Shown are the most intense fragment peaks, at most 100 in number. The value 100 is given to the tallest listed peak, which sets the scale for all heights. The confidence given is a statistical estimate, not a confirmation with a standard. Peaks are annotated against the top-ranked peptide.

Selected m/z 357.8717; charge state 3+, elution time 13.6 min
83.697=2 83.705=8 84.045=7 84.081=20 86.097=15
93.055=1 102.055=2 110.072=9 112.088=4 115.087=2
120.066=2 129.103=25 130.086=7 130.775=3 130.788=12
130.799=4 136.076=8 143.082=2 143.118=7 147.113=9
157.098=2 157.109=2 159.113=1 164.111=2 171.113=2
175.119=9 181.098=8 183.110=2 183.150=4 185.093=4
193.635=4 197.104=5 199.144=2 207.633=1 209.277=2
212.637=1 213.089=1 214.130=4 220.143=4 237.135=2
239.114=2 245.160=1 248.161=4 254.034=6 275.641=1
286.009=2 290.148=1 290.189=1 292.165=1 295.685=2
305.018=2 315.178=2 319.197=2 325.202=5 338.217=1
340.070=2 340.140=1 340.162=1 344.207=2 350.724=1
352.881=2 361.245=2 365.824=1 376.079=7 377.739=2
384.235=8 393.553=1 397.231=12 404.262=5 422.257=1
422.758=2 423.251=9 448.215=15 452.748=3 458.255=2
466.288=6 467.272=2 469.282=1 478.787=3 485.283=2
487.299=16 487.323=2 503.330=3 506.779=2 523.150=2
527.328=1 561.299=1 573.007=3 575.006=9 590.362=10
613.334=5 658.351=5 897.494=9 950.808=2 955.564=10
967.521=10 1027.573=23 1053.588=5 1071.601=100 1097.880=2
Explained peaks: 175.119: y1; 290.148: y2; 448.215: y4; 561.299: y5; 658.351: y6; 458.255: y8^2; 157.109: b2^2; 207.633: b3^2; 897.494: b8; 397.231: b3-17; 1071.601: prec; 86.097: imm L/I; 112.088: imm R-17
Peptide call: RRTPIGTDR, probability 90%
Mods: none; Chemical formula: C43H78N18O14; Theoretical neutral mass: 1070.5945 Da; Precursor error: -1.1 ppm; Matched intensity: 32%; Cleavages seen: 7 of 8; Protein match: Tyrosine-protein kinase BAZ1B (BAZ1B, Q9UIG0); Position in protein: 899-907; Measured neutral mass: 1070.593 Da; Order not shown by the fragments: G6-T7

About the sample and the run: In terms of species, the sample is from Homo sapiens. Conditions of this sample: material: ovarian tumor tissue; clinical group: high-grade serous ovarian carcinoma; extract: MHC class I immunoprecipitated peptides (W6/32). Proteolytic digestion was not part of the sample preparation. Acquired on Q Exactive HF.